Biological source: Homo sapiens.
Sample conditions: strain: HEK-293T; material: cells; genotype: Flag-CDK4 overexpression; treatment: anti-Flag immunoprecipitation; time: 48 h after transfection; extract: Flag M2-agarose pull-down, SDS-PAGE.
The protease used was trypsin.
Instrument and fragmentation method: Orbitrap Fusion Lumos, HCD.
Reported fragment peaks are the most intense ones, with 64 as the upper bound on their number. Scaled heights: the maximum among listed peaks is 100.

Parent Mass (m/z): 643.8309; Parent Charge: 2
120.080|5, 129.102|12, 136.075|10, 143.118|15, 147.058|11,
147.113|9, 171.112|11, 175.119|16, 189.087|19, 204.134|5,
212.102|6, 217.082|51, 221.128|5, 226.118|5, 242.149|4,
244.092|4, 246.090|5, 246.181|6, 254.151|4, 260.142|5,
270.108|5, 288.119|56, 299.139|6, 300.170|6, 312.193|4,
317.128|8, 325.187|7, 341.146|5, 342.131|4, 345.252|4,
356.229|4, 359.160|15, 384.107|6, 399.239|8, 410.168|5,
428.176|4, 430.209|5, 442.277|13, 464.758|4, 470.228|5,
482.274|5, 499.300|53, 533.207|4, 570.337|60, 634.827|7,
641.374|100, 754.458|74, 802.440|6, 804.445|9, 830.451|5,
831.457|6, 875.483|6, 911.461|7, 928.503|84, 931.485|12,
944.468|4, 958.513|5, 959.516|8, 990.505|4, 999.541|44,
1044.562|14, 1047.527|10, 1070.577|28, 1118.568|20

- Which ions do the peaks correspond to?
  143.118: internal-GI-CO | 171.112: internal-GI | 175.119: y1 | 189.087: a2 | 212.102: internal-GPG | 217.082: b2 | 226.118: internal-AGP | 246.090: internal-AC[Propionamide] | 270.108: b3-H2O | 288.119: b3 | 317.128: internal-AAC[Propionamide] | 325.187: internal-GPGI | 341.146: b4-H2O | 359.160: b4 | 442.277: y4 | 464.758: y9++ | 482.274: y5-NH3 | 499.300: y5 | 533.207: b5 | 570.337: y6 | 634.827: precursor-H2O++ | 641.374: y7 | 754.458: y8 | 928.503: y9 | 999.541: y10 | 1070.577: y11

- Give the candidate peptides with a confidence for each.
  * SEAAC[Propionamide]LAAGPGIR	fairly confident, 90%